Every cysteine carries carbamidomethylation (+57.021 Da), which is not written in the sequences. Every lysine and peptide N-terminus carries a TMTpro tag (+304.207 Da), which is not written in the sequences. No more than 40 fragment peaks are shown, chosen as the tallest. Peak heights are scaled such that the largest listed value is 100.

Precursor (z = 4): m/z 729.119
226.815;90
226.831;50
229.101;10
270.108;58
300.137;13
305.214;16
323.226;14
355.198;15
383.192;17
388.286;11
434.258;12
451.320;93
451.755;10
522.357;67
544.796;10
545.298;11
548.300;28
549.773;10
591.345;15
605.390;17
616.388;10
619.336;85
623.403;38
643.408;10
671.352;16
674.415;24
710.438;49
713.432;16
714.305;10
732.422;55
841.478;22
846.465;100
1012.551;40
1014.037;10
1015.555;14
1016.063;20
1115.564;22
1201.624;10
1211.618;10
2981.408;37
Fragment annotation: internal PM = 229.101, internal PGD = 270.108, internal PMA = 300.137, tag ion = 305.214, internal PGDL = 383.192, b1 = 434.258, y1 = 451.320, y2 = 522.357, b2 = 548.300, a3 = 591.345, y3-H2O = 605.390, b3 = 619.336, y3 = 623.403, y4 = 710.438, b4 = 732.422, y5 = 841.478, b5 = 846.465, b8 = 1115.564, b9-NH3 = 1211.618
First choice: ENALNPGDLPMAWGNGMMSTAK
Est. probability: 0.99
Lower-ranked matches: none
Calculated monoisotopic mass: 2912.4480 Da | Share of listed intensity explained: 62% | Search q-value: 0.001 | From protein: Prepilin-type N-terminal cleavage/methylation domain-containing protein (Bd2725, Q6MJP5) | Position in protein: 80-101 | Order not fixed by the main ion series: P6-D8, L9-M17

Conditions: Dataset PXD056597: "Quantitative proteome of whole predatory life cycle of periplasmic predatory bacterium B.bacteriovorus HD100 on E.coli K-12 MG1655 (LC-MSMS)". Sampled organism(s): Bdellovibrio bacteriovorus HD100. Sample conditions: strain: HD100 and K-12 MG1655; material: cell pellet; genotype: wild type; medium: Ca/HEPES buffer. Protease for the digest: trypsin. These spectra were measured on Orbitrap Fusion Lumos.